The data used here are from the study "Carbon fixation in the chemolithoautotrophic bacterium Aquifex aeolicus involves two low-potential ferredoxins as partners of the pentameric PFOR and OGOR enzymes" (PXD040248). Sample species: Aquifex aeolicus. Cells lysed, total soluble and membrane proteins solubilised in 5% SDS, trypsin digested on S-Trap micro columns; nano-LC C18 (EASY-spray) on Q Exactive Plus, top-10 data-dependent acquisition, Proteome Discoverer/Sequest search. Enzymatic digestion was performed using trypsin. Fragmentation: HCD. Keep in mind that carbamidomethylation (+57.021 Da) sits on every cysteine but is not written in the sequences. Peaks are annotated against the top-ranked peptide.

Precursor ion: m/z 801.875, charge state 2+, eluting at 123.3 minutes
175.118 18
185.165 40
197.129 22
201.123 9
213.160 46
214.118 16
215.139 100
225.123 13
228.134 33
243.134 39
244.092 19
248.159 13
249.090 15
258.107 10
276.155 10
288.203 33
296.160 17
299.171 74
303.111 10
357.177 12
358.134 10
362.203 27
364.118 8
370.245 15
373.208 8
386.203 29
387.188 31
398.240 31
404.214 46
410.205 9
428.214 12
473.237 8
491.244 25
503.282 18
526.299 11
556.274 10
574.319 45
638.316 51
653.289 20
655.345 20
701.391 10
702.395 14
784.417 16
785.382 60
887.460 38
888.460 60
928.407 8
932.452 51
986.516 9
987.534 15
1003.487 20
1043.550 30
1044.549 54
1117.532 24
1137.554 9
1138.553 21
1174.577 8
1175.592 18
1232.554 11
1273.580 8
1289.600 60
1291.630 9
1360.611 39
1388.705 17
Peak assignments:
248.159 y2
362.203 y3
491.244 y4
638.316 y5
785.382 y6
932.452 y7
1003.487 y8
1117.532 y9
1232.554 y10
1360.611 y12
243.134 b2
473.237 y4-H2O
225.123 b2-H2O
296.160 b3-H2O
653.289 b7-H2O
215.139 a2
244.092 internal-AGD
357.177 internal-IAGD
358.134 internal-AGDN
First choice: EIAGDNAFFFENTK
Confidence: high
Elemental formula: C73H103N17O24
Theoretical neutral mass: 1601.7362 Da
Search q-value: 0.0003
Residues whose order the peaks leave open: E1-I2, A3-G4, T13-K14